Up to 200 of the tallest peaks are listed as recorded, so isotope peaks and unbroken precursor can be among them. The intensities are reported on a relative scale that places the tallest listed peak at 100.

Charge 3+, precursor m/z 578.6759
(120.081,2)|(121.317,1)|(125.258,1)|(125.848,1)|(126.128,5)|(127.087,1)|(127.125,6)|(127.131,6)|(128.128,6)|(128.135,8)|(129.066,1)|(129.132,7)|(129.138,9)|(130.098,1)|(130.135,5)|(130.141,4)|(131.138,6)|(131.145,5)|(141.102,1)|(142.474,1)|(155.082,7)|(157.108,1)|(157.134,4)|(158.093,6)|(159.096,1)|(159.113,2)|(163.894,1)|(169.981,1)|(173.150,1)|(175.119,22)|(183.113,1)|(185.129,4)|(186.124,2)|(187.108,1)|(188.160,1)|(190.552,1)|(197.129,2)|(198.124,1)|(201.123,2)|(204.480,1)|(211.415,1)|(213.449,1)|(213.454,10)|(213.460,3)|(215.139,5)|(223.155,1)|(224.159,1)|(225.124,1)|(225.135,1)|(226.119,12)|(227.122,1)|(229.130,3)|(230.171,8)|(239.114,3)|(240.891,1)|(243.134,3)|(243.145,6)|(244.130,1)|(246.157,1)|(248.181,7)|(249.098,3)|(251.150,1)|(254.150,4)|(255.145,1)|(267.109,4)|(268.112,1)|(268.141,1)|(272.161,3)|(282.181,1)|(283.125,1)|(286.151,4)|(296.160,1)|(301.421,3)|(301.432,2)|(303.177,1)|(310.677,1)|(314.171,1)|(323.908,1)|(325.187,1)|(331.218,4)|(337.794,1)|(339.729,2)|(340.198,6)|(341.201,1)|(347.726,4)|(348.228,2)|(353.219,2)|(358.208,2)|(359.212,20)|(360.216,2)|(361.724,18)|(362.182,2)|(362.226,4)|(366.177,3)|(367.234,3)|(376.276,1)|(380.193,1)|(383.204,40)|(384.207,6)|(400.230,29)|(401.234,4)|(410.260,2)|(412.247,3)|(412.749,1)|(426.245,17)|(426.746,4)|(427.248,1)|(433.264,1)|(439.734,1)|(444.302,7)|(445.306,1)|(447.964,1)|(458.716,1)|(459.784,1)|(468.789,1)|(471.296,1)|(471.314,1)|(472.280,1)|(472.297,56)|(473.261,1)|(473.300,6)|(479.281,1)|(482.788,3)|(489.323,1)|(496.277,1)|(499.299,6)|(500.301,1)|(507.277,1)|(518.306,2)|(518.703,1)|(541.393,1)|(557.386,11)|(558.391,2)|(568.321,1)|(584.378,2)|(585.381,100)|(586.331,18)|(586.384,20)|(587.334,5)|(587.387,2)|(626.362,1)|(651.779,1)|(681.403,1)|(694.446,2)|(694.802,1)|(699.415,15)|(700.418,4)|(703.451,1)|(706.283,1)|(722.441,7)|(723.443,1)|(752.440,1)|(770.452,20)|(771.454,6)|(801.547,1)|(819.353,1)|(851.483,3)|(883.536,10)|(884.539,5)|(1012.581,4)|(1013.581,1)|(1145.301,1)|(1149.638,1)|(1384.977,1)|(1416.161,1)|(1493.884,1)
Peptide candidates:
1. [+229.1629]-ELLHELALSVPGAR | 0.99
Chemical formula: C75[13C]4H133N20[15N]O22
Calculated monoisotopic mass: 1733.0039 Da
Precursor mass error: +1.2 ppm
Matched intensity: 86%
Bond coverage: 13 of 13
Species: Mus musculus
Observed mass: 1733.006 Da
Stretches of unproven order: none
Labelled peaks:
585.381	b3
472.297	b2
383.204	y4-17
400.230	y4
175.119	y1
359.212	b1
770.452	y8
586.384	b3+i
361.724	b4(2+)
586.331	y6
426.245	b5(2+)
699.415	y7
226.119	int. PGA
557.386	a3
883.536	y9
129.138	reporter ion
128.135	reporter ion
230.171	intact tag
444.302	a2
129.132	reporter ion
155.082	int. PG
722.441	b4
127.131	reporter ion
499.299	y5
131.138	reporter ion
771.454	y8+i
127.125	reporter ion
128.128	reporter ion
384.207	y4-17+i
158.093	y1-17
473.300	b2+i
131.145	reporter ion
126.128	reporter ion
884.539	y9+i
587.334	y6+i
215.139	int. EL-28
130.135	reporter ion
700.418	y7+i
1012.581	y10
130.141	reporter ion
426.746	b5(2+)+i
286.151	y3-17
267.109	int. HE
254.150	int. VPG
331.218	a1
362.226	b4(2+)+i
185.129	int. LA
157.134	int. LA-28
401.234	y4+i
249.098	int. HE-18
243.134	int. EL
482.788	b6(2+)
229.130	y2-17
851.483	b5
239.114	int. HE-28
272.161	int. ALS
159.113	int. SV-28
558.391	a3+i
694.446	a4
201.123	int. LS
360.216	b1+i
518.306	b7(2+)
362.182	int. LHE-18
197.129	int. VP
587.387	b3+2i
303.177	y3
1013.581	y10+i
445.306	a2+i
568.321	y6-18
127.087	int. PG-28
723.443	b4+i
380.193	int. LHE
681.403	y7-18
251.150	int. LH
427.248	b5(2+)+2i
325.187	int. VPGA
314.171	int. ELA
157.108	y1-18
227.122	int. PGA+i
183.113	int. LS-18
1149.638	y11
129.066	int. GA
500.301	y5+i
246.157	y2
296.160	int. ELA-18
225.124	int. EL-18
223.155	int. LH-28
268.112	int. HE+i
752.440	y8-18
187.108	int. SV
433.264	y9-18(2+)
159.096	y1-17+i

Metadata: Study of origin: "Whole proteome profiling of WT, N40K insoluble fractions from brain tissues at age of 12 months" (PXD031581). Sample origin: Mus musculus. Experimental condition: run type: fraction series; material: hippocampus; time: 12 months of age; extract: RIPA-insoluble fraction (8 M urea, 2% SDS); tmt mix: wild type and N40K transgenic; fraction: 25. Proteins were subjected to digestion with trypsin. Spectra were acquired by HCD fragmentation; the instrument was Q Exactive HF.